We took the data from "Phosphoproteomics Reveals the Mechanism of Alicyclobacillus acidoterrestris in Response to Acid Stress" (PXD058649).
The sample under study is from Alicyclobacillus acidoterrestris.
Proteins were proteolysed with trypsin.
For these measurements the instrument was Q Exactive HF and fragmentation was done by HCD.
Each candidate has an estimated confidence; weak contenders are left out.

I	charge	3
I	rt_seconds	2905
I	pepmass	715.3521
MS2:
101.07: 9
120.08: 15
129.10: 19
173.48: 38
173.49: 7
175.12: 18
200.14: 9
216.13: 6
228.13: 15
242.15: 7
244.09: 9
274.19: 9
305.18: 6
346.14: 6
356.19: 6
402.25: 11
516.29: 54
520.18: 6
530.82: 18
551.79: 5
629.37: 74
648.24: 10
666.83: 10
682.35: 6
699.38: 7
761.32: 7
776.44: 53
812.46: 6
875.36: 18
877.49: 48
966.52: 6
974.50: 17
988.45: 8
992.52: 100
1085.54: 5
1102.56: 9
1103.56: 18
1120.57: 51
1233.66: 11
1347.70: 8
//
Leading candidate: MS[+79.9663]KQQINIQDTFLNQVR with an M+1 precursor (0.98)
Modified residues: phosphorylation on S2 | Elemental formula: C88H148N27O31PS | Theoretical neutral mass: 2142.0293 Da | Matched intensity: 76% | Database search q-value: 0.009 | Protein: RNA-binding protein Hfq (hfq, T0CKM3) | Observed mass: 2143.034 Da (M+1 peak) | Order not shown by the fragments: M1-I6
Assignments:
y8	992.52
y5	629.37
y4	516.29
y6	776.44
y9	1120.57
y7	877.49
y1	175.12
y9-NH3	1103.56
y8-H2O	974.50
internal IN	228.13
imm(F)	120.08
y10	1233.66
y3	402.25
y9-H2O	1102.56
internal IN-CO	200.14
y2	274.19
internal QD	244.09
imm(Q)	101.07
y11	1347.70
internal QI	242.15
internal QIN	356.19
p-H3PO4+++	682.35
y9-H2O++	551.79